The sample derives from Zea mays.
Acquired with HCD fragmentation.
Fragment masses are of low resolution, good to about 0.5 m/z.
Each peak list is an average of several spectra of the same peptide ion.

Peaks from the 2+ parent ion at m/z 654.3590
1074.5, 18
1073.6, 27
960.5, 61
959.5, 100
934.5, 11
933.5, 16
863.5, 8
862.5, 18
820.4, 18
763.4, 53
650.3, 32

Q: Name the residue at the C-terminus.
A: R, that is, arginine.

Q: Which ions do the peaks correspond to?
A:
* 650.3 = y5
* 763.4 = y6 +I
* 862.5 = y7 +V
* 959.5 = y8 +P
* 1073.6 = y9 +N
* 863.5 = y7 iso1
* 960.5 = y8 iso1
* 1074.5 = y9 iso1

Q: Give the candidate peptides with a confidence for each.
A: AYNPVIQSLFR
Reliability: near certain
Close rivals: nothing close